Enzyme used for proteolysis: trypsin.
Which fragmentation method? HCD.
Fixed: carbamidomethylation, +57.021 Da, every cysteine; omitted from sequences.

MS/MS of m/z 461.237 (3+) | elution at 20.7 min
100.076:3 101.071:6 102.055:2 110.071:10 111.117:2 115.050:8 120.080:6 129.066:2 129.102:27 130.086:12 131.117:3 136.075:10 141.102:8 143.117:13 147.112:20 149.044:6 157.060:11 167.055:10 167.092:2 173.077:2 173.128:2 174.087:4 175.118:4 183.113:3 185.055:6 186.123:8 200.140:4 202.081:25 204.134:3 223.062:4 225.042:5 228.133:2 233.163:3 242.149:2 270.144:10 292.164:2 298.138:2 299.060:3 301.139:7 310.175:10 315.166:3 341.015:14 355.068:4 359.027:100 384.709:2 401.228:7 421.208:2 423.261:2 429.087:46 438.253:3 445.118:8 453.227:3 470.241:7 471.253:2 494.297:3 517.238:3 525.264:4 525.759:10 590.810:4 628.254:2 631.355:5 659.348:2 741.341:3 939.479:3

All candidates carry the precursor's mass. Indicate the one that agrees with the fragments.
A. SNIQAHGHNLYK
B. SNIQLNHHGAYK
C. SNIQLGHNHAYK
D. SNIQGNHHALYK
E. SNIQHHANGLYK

Choice D (SNIQGNHHALYK). Totals of matched b and y ions: 8 for A, 7 for B, 7 for C, 11 for D and 8 for E.

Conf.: 0.99
Assignments:
- y1+, 147.112
- y2+, 310.175
- y3+, 423.261
- y4+, 494.297
- y5+, 631.355
- y6++, 384.709
- y8+, 939.479
- y8++, 470.241
- y10++, 590.810
- b2+, 202.081
- b3+, 315.166
- y1-H2O+, 129.102
- y1-NH3+, 130.086
- y2-H2O+, 292.164
- y9-NH3++, 525.759
- b2-NH3+, 185.055
- b3-NH3+, 298.138
- a2+, 174.087
- Imm-Q, 101.071
- Imm-H, 110.071
- Imm-Y, 136.075